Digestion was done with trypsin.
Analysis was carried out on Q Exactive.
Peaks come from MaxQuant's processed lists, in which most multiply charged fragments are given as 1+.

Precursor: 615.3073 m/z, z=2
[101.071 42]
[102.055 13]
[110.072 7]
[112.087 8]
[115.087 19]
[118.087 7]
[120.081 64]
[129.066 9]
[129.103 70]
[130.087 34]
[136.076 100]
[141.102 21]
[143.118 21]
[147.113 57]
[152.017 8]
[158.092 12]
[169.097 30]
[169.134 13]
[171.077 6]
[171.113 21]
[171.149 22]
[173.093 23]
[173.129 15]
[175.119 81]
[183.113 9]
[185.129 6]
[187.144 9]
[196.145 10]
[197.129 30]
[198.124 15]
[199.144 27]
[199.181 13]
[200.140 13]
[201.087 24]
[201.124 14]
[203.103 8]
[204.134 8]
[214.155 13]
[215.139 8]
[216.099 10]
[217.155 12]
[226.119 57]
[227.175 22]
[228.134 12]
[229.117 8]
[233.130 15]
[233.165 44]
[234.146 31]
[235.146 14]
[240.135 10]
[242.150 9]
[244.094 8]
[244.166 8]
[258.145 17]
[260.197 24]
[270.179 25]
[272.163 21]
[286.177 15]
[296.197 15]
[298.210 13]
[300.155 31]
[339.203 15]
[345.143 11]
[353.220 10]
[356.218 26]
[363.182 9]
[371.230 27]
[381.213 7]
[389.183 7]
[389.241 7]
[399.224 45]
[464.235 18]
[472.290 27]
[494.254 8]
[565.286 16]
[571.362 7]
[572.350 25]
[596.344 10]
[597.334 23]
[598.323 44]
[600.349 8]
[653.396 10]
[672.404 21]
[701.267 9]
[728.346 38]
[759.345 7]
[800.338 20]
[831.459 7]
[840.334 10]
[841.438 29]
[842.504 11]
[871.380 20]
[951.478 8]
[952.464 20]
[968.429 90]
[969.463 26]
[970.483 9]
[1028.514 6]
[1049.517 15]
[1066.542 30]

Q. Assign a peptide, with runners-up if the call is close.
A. YPQIYTTSEK
Estimated confidence: 0.99

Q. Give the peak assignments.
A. 101.07 = imm(Q) | 102.06 = imm(E) | 129.10 = y1-H2O | 130.09 = y1-NH3 | 136.08 = imm(Y) | 147.11 = y1 | 233.13 = a2 | 258.15 = y2-H2O | 339.20 = int PQI | 363.18 = y3 | 389.18 = b3 | 464.24 = y4 | 565.29 = y5 | 728.35 = y6 | 841.44 = y7 | 951.48 = y8-H2O | 952.46 = y8-NH3 | 1049.52 = y9-NH3 | 1066.54 = y9

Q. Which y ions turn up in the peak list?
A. y1, y3, y4, y5, y6, y7 and y9.

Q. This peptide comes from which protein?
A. ATPase family AAA domain-containing protein 2 (ATAD2, Q6PL18), residues 655 to 664.

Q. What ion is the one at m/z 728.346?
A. The peak at m/z 728.346 is the ion y6, which here means the last 6 residues (YTTSEK), charge 1+.

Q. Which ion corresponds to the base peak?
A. m/z 136.076 corresponds to imm(Y), i.e. the immonium ion of tyrosine.